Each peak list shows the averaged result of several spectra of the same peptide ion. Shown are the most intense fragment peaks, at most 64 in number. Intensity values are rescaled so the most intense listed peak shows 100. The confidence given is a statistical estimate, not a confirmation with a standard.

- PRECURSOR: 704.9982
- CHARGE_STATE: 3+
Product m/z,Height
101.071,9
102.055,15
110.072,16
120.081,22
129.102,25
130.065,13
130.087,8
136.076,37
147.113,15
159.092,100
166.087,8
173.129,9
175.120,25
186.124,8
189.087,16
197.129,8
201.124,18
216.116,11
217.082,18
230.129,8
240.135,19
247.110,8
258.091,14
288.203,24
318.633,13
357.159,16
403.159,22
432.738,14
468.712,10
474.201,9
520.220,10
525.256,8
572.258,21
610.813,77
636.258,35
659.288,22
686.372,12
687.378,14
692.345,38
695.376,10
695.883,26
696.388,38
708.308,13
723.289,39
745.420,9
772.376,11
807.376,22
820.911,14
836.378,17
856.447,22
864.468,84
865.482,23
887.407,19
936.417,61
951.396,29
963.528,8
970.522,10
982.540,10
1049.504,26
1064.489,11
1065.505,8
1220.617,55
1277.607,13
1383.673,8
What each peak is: 175.12: y_1 +R | 636.26: y_5 | 318.63: y_5++ | 723.29: y_6 +S | 836.38: y_7 +I | 951.40: y_8 +D | 1064.49: y_9 +I | 708.31: b_7 | 807.38: b_8 +V | 936.42: b_9 +E | 468.71: b_9++ | 1049.50: b_10 +I | 525.26: b_10++ | 1277.61: b_12 +ID | 572.26: y_5-CH4SO | 659.29: y_6-CH4SO | 772.38: y_7-CH4SO | 887.41: y_8-CH4SO | 520.22: b_5-NH3 | 102.06: imm. E | 110.07: imm. H | 1065.51: y_9 M+1
Best match: NHLN[+0.9840]GNGVEIIDISPM[+15.9949]GC[+57.0215]R (toss-up, 55%); N[+0.9840]HLNGNGVEIIDISPM[+15.9949]GC[+57.0215]R (long shot, 25%); NHLNGN[+0.9840]GVEIIDISPM[+15.9949]GC[+57.0215]R (long shot, 20%)
The peaks do not settle the modification site.
Protein match: S-ribosylhomocysteine lyase (luxS, P45578)

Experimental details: The sample was obtained from Escherichia coli. Peptides were fragmented with HCD.